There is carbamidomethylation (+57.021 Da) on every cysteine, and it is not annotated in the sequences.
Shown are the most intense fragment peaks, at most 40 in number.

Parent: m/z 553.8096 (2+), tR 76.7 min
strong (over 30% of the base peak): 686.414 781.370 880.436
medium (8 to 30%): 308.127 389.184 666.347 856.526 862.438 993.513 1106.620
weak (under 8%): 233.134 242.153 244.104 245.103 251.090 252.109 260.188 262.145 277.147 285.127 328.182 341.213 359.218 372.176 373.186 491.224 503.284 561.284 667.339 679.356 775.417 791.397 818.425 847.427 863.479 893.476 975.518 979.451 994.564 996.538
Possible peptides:
#1 ILVDYLQDK	very high, 99%
Mods: none; Calculated mass: 1105.6019 Da; Intensity explained: 46%; Cleavages seen: 6 of 8; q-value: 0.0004
Fragment matches:
| m/z | ion |
|---|---|
| 262.145 | y(2) |
| 503.284 | y(4) |
| 666.347 | y(5) |
| 781.370 | y(6) |
| 862.438 | y(7)-H2O |
| 880.436 | y(7) |
| 975.518 | y(8)-H2O |
| 993.513 | y(8) |

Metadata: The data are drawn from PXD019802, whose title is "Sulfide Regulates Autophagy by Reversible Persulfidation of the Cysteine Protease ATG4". The sample material stems from Arabidopsis thaliana. Sample details: genotype: wild type; material: leaf; treatment: abscisic acid; time: 3 h; medium: soil; extract: persulfidated proteins (tag-switch, streptavidin enrichment). Digest: trypsin. Spectrometer: TripleTOF 5600.